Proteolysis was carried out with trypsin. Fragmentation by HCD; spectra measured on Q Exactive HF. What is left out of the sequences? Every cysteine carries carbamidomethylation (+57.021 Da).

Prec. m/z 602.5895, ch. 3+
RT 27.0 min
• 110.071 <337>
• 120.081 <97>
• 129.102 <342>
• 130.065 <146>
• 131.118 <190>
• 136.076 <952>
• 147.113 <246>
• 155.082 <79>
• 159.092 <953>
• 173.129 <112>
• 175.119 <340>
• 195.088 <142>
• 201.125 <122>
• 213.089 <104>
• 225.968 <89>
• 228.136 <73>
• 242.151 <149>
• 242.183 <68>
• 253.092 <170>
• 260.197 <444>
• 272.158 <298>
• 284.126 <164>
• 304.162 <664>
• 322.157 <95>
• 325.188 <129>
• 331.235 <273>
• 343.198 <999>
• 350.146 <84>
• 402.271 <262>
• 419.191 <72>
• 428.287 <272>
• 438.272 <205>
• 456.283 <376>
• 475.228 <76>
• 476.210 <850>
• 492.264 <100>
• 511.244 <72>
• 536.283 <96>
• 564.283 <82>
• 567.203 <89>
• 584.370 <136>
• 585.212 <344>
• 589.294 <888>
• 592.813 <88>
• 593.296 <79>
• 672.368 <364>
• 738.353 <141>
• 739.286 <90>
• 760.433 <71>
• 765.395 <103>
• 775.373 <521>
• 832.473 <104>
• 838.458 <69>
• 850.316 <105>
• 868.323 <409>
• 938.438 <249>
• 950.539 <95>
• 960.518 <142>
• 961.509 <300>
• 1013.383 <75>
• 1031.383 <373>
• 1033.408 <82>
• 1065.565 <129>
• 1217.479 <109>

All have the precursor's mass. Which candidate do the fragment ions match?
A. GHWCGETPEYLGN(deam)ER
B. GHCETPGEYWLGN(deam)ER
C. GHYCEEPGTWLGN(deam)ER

B, namely GHCETPGEYWLGN(deam)ER.

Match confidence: confident
Peak labels: 110.071 imm H; 136.076 imm Y; 155.082 internal PG; 159.092 imm W; 175.119 y1; 195.088 b2; 284.126 internal PGE; 304.162 y2; 419.191 y3; 476.210 y4; 567.203 b5-H2O; 585.212 b5; 589.294 y5; 739.286 b7; 775.373 y6; 850.316 b8-H2O; 868.323 b8; 938.438 y7; 1013.383 b9-H2O; 1031.383 b9; 1217.479 b10